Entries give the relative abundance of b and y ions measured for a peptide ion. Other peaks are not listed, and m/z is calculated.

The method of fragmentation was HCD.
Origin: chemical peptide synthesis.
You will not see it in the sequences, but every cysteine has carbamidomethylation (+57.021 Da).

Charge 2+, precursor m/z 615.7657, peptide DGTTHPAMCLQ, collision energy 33
147.076 = 999 (y(1)+)
173.056 = 20 (b(2)+)
260.160 = 250 (y(2)+)
406.174 = 30 (b(8)++)
420.191 = 30 (y(3)+)
486.189 = 30 (b(9)++)
512.210 = 240 (b(5)+)
609.263 = 20 (b(6)+)
680.300 = 100 (b(7)+)
719.321 = 10 (y(6)+)
811.340 = 170 (b(8)+)
971.371 = 190 (b(9)+)
1084.455 = 50 (b(10)+)

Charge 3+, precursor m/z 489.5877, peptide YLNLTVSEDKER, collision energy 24
175.119 = 10 (y(1)+)
274.145 = 10 (y(4)++)
277.155 = 160 (b(2)+)
382.183 = 30 (y(6)++)
391.198 = 40 (b(3)+)
431.717 = 40 (y(7)++)
432.257 = 20 (y(3)+)
482.241 = 190 (y(8)++)
538.783 = 160 (y(9)++)
547.283 = 20 (y(4)+)
595.804 = 999 (y(10)++)
652.346 = 260 (y(11)++)
676.326 = 20 (y(5)+)
763.358 = 80 (y(6)+)
862.427 = 50 (y(7)+)
963.474 = 70 (y(8)+)

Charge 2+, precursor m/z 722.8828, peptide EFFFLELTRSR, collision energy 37
175.119 = 250 (y(1)+)
262.151 = 160 (y(2)+)
277.118 = 999 (b(2)+)
316.696 = 140 (y(5)++)
381.217 = 50 (y(6)++)
418.252 = 50 (y(3)+)
424.187 = 380 (b(3)+)
437.759 = 110 (y(7)++)
511.293 = 200 (y(8)++)
519.300 = 90 (y(4)+)
571.255 = 40 (b(4)+)
584.827 = 360 (y(9)++)
632.384 = 150 (y(5)+)
658.362 = 410 (y(10)++)
684.339 = 30 (b(5)+)
761.426 = 220 (y(6)+)
874.510 = 190 (y(7)+)
1021.579 = 180 (y(8)+)
1168.647 = 70 (y(9)+)
1183.615 = 40 (b(9)+)
1270.647 = 30 (b(10)+)

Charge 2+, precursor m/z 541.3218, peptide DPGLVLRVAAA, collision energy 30
161.092 = 150 (y(2)+)
213.087 = 320 (b(2)+)
232.129 = 20 (y(3)+)
270.108 = 679 (b(3)+)
331.198 = 10 (y(4)+)
350.229 = 10 (y(7)++)
376.227 = 150 (b(7)++)
383.193 = 330 (b(4)+)
425.761 = 100 (b(8)++)
461.279 = 100 (b(9)++)
482.261 = 170 (b(5)+)
483.808 = 210 (y(10)++)
487.299 = 150 (y(5)+)
496.798 = 40 (b(10)++)
595.345 = 20 (b(6)+)
600.383 = 609 (y(6)+)
699.451 = 999 (y(7)+)
751.446 = 40 (b(7)+)
812.535 = 200 (y(8)+)
850.515 = 50 (b(8)+)
869.557 = 420 (y(9)+)
921.552 = 90 (b(9)+)
992.589 = 20 (b(10)+)

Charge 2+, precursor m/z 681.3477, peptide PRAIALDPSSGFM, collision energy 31
150.058 = 290 (y(1)+)
297.127 = 270 (y(2)+)
354.148 = 20 (y(3)+)
369.219 = 40 (b(7)++)
417.745 = 20 (b(8)++)
438.282 = 50 (b(4)+)
441.180 = 50 (y(4)+)
461.261 = 40 (b(9)++)
509.319 = 60 (b(5)+)
533.288 = 130 (b(11)++)
606.822 = 90 (b(12)++)
622.404 = 190 (b(6)+)
625.265 = 360 (y(6)+)
737.430 = 999 (b(7)+)
740.292 = 60 (y(7)+)
921.515 = 150 (b(9)+)
1008.547 = 110 (b(10)+)
1065.569 = 559 (b(11)+)
1212.637 = 110 (b(12)+)

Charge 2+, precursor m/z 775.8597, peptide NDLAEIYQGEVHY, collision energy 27
230.077 = 669 (b(2)+)
319.140 = 340 (y(2)+)
343.161 = 999 (b(3)+)
414.198 = 360 (b(4)+)
418.208 = 140 (y(3)+)
543.241 = 380 (b(5)+)
547.251 = 50 (y(4)+)
569.264 = 10 (y(9)++)
604.273 = 360 (y(5)+)
656.325 = 130 (b(6)+)
661.325 = 30 (y(11)++)
732.331 = 170 (y(6)+)
819.388 = 40 (b(7)+)
895.394 = 899 (y(7)+)
1008.479 = 470 (y(8)+)
1137.521 = 500 (y(9)+)
1208.558 = 539 (y(10)+)
1321.642 = 80 (y(11)+)

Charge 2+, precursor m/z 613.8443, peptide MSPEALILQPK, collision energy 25
219.080 = 60 (b(2)+)
244.166 = 60 (y(2)+)
372.224 = 30 (y(3)+)
485.308 = 50 (y(4)+)
504.808 = 999 (y(9)++)
516.212 = 10 (b(5)+)
548.324 = 50 (y(10)++)
598.392 = 60 (y(5)+)
629.296 = 20 (b(6)+)
711.476 = 50 (y(6)+)
782.513 = 70 (y(7)+)
911.556 = 30 (y(8)+)
1008.609 = 80 (y(9)+)
1095.641 = 20 (y(10)+)

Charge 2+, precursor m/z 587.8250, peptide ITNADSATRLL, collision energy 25
132.102 = 30 (y(1)+)
215.139 = 470 (b(2)+)
245.186 = 90 (y(2)+)
329.182 = 180 (b(3)+)
400.219 = 200 (b(4)+)
401.287 = 80 (y(3)+)
465.736 = 260 (b(9)++)
480.759 = 180 (y(9)++)
502.335 = 190 (y(4)+)
515.246 = 140 (b(5)+)
522.278 = 190 (b(10)++)
531.283 = 240 (y(10)++)
573.372 = 210 (y(5)+)
602.278 = 30 (b(6)+)
660.404 = 500 (y(6)+)
673.315 = 30 (b(7)+)
774.363 = 10 (b(8)+)
775.431 = 839 (y(7)+)
846.468 = 450 (y(8)+)
930.464 = 130 (b(9)+)
960.511 = 999 (y(9)+)
1043.548 = 60 (b(10)+)
1061.559 = 310 (y(10)+)